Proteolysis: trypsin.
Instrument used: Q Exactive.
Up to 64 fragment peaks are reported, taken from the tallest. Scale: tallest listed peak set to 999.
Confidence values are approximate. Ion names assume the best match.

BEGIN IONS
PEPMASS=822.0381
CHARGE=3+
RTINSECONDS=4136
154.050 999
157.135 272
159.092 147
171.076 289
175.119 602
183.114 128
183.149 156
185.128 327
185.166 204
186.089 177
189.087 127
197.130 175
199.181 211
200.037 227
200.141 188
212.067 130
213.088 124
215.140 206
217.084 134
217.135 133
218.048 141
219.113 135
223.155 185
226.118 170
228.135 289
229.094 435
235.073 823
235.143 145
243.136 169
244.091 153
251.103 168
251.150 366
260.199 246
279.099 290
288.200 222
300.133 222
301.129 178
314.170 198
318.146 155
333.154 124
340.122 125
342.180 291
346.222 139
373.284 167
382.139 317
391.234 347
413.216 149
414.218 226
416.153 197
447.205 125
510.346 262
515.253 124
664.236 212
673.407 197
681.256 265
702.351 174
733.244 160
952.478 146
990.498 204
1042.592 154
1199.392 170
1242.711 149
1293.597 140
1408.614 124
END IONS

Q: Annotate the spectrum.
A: y(2) +LK (260.199), y(3) +L (373.284), y(4) +H (510.346), y(5) +Y (673.407), y(8) +SDD (990.498), y(11) +TSD (1293.597), y(12) +D (1408.614), b(2) +SM(ox) (235.073), b(3) +F (382.139), b(6) +ANN (681.256), b(2)-CH4SO (171.076), b(3)-CH4SO (318.146), b(6)-NH3 (664.236), internal ANN (300.133), internal FAN (333.154), internal NNL (342.180), internal ANNL (413.216), internal YHL (414.218)

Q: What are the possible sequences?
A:
* SM(ox)FANNLVYDTSDSDDYHLLK	0.99

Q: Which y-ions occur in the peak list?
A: y2, y3, y4, y5, y8, y11 and y12.

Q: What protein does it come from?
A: Chorionic somatomammotropin hormone 1 (CSH1, P0DML2), residues 121 to 141; number of other genes with the same peptide: 1.

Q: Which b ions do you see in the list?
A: b2, b3 and b6.

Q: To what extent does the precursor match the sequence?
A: theoretical_mz=822.0373; error=+1.0 ppm.